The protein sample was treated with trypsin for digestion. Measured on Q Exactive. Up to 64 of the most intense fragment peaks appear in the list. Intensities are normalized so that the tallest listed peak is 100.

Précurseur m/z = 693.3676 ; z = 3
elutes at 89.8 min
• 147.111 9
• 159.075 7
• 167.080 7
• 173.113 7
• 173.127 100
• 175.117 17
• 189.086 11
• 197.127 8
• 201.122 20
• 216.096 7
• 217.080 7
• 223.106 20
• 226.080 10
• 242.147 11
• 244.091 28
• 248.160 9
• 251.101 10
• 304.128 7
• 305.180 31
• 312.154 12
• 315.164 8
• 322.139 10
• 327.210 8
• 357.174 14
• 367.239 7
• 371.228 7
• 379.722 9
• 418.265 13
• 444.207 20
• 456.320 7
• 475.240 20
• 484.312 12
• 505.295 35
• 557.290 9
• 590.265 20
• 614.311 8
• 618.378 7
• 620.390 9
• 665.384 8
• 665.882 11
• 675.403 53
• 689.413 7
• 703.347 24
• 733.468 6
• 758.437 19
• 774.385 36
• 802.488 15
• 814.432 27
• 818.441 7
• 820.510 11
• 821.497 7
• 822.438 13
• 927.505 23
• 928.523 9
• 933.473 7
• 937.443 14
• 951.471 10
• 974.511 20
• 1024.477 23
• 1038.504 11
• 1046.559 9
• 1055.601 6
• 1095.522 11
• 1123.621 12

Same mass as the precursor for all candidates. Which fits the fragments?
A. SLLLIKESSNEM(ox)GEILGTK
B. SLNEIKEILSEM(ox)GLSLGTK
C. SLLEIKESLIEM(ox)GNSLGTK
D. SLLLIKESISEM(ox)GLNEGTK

The answer is B. b and y ions that find a matching peak: 6 for A, 16 for B, 7 for C and 4 for D.

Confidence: 99%
Peak labels:
  147.11 y(1)
  248.16 y(2)
  305.18 y(3)
  418.27 y(4)
  505.30 y(5)
  618.38 y(6)
  675.40 y(7)
  822.44 y(8)
  951.47 y(9)
  1038.50 y(10)
  201.12 b(2)
  315.16 b(3)
  444.21 b(4)
  557.29 b(5)
  814.43 b(7)
  927.51 b(8)
  758.44 y(8)-CH4SO
  933.47 y(9)-H2O
  974.51 y(10)-CH4SO
  173.13 a(2)
  159.08 internal-GT
  189.09 internal-SE-CO
  216.10 internal-NE-CO
  217.08 internal-SE
  226.08 internal-NE-H2O
  244.09 internal-NE
  357.17 internal-LNE
  371.23 internal-EIK
  484.31 internal-IKEI
Probable co-eluting peptide: LGRPPVLSYASYALDNWR, 3+, precursor 693.36. Ions: y(1) 175.12, b(3) 327.21, y(3) 475.24, y(4) 590.27, y(5) 703.35, b(7) 733.47, y(6) 774.39, y(7) 937.44, y(8) 1024.48, y(9) 1095.52